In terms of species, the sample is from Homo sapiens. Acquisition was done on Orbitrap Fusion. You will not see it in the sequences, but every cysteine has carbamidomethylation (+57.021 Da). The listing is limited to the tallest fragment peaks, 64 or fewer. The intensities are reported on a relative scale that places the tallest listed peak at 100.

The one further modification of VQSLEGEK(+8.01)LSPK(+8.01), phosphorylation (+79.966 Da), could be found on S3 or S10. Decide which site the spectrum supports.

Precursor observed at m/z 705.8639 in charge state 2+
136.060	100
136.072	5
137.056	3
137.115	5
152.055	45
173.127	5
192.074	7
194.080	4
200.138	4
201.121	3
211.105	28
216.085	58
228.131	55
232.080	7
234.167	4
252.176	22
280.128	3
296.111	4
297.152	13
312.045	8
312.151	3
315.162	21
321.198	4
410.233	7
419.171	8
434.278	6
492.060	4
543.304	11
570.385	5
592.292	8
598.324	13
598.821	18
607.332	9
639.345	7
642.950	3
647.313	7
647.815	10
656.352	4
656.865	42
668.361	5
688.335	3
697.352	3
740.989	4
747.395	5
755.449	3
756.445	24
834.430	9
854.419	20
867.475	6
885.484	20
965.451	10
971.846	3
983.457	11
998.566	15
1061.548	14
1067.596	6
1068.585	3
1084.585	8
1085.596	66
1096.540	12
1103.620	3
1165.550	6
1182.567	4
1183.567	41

Supporting ion data: b3+ at 315.162, y7+ at 854.419 and y9+ at 1096.540. Fit: S10, not S3. With the modification at S10, the peptide reads VQSLEGEK(+8.01)LS(+79.97)PK(+8.01).

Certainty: 99%
Fragment assignments: 137.115 y1-H2O+ | 173.127 int SL-CO | 200.138 a2+ | 201.121 int SL | 211.105 b2-NH3+ | 228.131 b2+ | 234.167 y2-H2O+ | 252.176 y2+ | 297.152 b3-H2O+ | 315.162 b3+ | 321.198 y3-H3PO4+ | 410.233 b4-H2O+ | 419.171 y3+ | 434.278 y4-H3PO4+ | 543.304 y10-H3PO4++ | 570.385 y5-H3PO4+ | 592.292 y10++ | 607.332 y11-H3PO4++ | 647.313 y11-H2O++ | 647.815 y11-NH3++ | 656.865 precursor-H3PO4++ | 668.361 y5+ | 697.352 precursor-NH3++ | 756.445 y7-H3PO4+ | 854.419 y7+ | 885.484 y8-H3PO4+ | 965.451 y8-H2O+ | 983.457 y8+ | 998.566 y9-H3PO4+ | 1061.548 b10-H3PO4+ | 1085.596 y10-H3PO4+ | 1096.540 y9+ | 1165.550 y10-H2O+ | 1183.567 y10+